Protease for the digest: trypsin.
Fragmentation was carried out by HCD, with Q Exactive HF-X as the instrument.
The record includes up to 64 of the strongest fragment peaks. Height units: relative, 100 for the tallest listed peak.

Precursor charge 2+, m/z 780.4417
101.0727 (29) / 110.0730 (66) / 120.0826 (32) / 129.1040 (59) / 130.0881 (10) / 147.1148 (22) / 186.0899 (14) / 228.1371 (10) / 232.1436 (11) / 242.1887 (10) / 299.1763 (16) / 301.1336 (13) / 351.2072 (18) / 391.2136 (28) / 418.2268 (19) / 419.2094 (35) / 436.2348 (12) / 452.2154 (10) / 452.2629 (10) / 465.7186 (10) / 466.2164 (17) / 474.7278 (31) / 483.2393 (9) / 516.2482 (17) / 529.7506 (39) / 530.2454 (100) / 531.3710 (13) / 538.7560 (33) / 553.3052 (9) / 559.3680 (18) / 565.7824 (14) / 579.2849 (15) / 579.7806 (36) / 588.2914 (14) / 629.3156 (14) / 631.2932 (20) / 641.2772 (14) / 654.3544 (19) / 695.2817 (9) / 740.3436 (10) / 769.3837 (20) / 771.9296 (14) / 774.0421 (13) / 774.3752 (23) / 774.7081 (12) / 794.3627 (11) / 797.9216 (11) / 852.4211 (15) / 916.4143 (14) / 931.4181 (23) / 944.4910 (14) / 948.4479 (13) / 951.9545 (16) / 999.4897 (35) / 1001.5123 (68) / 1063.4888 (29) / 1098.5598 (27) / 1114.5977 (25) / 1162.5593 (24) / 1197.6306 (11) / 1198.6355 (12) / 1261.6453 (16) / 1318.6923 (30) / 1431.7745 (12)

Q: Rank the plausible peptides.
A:
  KLGFIGGQEGEVIGR | 0.99

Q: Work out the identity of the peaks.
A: 101.0727 imm(Q), 120.0826 imm(F), 228.1371 internal-IGG, 232.1436 y2, 242.1887 b2, 531.3710 a5, 559.3680 b5, 771.9296 precursor-NH3²⁺, 944.4910 y9, 1001.5123 y10, 1098.5598 b11-H2O, 1114.5977 y11, 1197.6306 b12-H2O, 1198.6355 b12-H2O+i, 1318.6923 y13, 1431.7745 y14
Likely also present: QGIHPDYHQVVFM[+15.9949]DTTTGFK/3 at m/z 779.71, with 147.1148 y1, 186.0899 b2, 299.1763 b3, 351.2072 y3, 436.2348 b4, 553.3052 y5, 654.3544 y6, 769.3837 y7, 916.4143 y8, 948.4479 b8, 1063.4888 y9, 1162.5593 y10